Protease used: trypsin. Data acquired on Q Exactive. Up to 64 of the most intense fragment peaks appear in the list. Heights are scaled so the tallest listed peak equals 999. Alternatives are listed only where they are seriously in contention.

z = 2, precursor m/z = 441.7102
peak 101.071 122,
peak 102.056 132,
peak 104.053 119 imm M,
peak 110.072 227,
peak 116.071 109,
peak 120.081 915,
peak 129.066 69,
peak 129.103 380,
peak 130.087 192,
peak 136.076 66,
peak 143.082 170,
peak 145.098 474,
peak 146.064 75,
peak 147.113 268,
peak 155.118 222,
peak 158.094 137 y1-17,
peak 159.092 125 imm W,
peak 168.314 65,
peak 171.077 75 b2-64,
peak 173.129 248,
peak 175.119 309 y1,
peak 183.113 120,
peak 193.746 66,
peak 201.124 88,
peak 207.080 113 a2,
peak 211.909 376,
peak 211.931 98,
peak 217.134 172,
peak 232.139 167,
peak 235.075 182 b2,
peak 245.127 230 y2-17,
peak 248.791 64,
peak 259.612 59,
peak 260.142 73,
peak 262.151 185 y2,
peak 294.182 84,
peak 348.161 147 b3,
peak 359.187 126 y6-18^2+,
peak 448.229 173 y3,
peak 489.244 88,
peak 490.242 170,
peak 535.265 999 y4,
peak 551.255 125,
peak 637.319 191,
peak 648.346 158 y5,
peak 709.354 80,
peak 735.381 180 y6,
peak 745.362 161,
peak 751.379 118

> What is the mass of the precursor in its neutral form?
In daltons, 881.406, from (m/z − 1.00728) × 2.

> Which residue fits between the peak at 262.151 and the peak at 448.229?
The gap is 186.078, which matches tryptophan (W), residue mass 186.079.

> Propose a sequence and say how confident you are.
1) M[Oxidation]SISWSR (confidence 99%)

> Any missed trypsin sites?
Missed sites: 0.

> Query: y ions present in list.
y1, y2, y3, y4, y5 and y6.

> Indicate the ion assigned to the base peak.
You are looking at y4 at m/z 535.265, which corresponds to the last 4 residues (SWSR), charge 1+.

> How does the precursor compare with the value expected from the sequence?
From the calculated m/z, 441.7105, an error of -0.8 ppm follows.